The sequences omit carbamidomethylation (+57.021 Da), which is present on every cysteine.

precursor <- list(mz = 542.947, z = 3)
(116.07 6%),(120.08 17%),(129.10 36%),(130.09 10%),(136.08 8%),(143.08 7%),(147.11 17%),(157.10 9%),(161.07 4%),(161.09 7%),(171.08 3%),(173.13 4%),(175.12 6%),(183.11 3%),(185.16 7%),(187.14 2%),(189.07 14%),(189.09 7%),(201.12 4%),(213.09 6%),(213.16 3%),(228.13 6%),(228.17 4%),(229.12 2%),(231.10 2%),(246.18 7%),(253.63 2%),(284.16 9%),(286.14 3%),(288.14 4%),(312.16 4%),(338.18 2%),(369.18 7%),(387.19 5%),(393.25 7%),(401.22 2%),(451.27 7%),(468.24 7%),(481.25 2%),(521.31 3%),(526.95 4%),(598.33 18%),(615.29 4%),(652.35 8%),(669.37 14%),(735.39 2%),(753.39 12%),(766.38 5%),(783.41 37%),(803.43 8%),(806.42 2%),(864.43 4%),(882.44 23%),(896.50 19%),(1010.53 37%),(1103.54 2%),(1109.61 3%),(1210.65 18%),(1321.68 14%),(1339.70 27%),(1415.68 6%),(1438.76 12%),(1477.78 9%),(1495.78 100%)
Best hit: MGVETVKETMQFVK (0.99)
Modifications: none
Calculated mass: 1625.8157 Da
Explained intensity: 66%
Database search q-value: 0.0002
Protein match: Uncharacterized protein (NEMVEDRAFT_v1g242245, A7S1R9)
Location: 265-278
Species: Nematostella vectensis
Precursor neutral mass: 1625.819 Da
Residues the ladder does not order: none
Ions assigned: 147.11 y1 | 246.18 y2 | 393.25 y3 | 521.31 y4 | 652.35 y5 | 753.39 y6 | 882.44 y7 | 1010.53 y8 | 1109.61 y9 | 1210.65 y10 | 1339.70 y11 | 1438.76 y12 | 1495.78 y13 | 189.07 b2 | 288.14 b3 | 129.10 y1-H2O | 130.09 y1-NH3 | 228.17 y2-H2O | 735.39 y6-H2O | 864.43 y7-H2O | 1321.68 y11-H2O | 1477.78 y13-H2O | 161.07 a2 | 157.10 int. GV | 173.13 int. TV-CO | 183.11 int. TV-H2O | 201.12 int. TV | 213.09 int. ET-H2O | 229.12 int. VE | 231.10 int. ET | 286.14 int. GVE | 387.19 int. GVET | 120.08 immonium F

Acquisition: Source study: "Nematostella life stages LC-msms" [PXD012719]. Origin (species): Nematostella vectensis. Peptides were generated by digestion with trypsin. MS instrument: Q Exactive. Fragments with a clear isotope pattern were recalculated as singly charged ions.